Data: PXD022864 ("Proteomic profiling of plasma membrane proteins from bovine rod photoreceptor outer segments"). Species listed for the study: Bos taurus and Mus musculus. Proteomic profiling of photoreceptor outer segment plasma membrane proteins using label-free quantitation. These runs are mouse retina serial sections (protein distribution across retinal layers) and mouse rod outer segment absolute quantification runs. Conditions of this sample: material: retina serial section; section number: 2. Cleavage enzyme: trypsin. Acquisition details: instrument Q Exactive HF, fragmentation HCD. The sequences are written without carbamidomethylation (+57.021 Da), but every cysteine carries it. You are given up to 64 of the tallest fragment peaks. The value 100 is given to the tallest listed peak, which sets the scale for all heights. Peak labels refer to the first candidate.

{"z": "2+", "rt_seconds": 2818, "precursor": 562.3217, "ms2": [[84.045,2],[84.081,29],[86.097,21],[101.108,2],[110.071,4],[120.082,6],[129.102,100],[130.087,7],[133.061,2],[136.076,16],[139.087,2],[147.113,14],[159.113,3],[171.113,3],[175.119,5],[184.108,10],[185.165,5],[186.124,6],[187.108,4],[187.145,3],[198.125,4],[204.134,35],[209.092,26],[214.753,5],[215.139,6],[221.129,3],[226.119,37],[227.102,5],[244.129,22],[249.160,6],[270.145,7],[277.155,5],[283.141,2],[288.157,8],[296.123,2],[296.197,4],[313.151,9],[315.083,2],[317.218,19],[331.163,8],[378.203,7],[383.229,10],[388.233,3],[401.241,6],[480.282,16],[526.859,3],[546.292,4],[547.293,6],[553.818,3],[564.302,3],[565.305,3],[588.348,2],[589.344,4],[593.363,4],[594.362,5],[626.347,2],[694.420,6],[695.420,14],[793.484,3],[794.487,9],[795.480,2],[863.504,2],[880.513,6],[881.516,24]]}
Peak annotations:
84.081 K-NH3 immonium
86.097 L/I immonium
101.108 K immonium
129.102 y1-H2O
130.087 y1-NH3
136.076 Y immonium
147.113 y1
186.124 y2-H2O
187.108 y2-NH3
204.134 y2
226.119 b2-H2O
227.102 b2-NH3
244.129 b2
270.145 int SVT-H2O
288.157 int SVT
313.151 b3-H2O
317.218 y3
331.163 b3
378.203 int TIY
401.241 int SVTI
480.282 y4
593.363 y5
626.347 b6-H2O
694.420 y6
793.484 y7
880.513 y8
Best match: DKSVTIYLGK
Probability: 0.99
Modified residues: none | Formula: C51H86N12O16 | Precursor mass error: +0.3 ppm | Cleavages seen: 8 of 9 | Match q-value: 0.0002 | Order not fixed by the main ion series: D1-K2